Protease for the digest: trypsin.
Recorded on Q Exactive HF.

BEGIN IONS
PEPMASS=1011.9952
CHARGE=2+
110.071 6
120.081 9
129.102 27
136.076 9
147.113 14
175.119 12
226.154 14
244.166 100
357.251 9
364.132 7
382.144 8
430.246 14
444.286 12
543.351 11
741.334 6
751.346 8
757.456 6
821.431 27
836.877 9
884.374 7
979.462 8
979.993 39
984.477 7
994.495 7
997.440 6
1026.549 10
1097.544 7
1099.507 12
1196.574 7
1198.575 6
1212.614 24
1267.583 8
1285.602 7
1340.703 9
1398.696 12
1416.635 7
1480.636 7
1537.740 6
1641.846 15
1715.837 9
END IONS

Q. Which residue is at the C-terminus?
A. It is lysine (K).

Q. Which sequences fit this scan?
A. FSM[Oxidation]PGFKGEGPDVDVSLPK
Probability correct: 0.99

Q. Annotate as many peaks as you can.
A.
147.113	y(1) +K
244.166	y(2) +P
357.251	y(3) +L
444.286	y(4) +S
543.351	y(5) +V
757.456	y(7) +VD
1026.549	y(10) +GPD
1212.614	y(12) +GE
1340.703	y(13) +K
1641.846	y(16) +PGF
821.431	y(16)^2+
382.144	b(3) +FSM[Oxidation]
997.440	b(9)
1480.636	b(14)
129.102	y(1)-18
226.154	y(2)-18
364.132	b(3)-18
1715.837	b(17)-64
979.993	precursor-64^2+
430.246	int(PGFK)
120.081	immonium F

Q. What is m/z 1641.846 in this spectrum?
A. m/z 1641.846 is due to y(16), that is, the last 16 residues (PGFKGEGPDVDVSLPK), charge 1+.

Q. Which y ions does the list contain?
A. y1, y2, y3, y4, y5, y7, y10, y12, y13 and y16.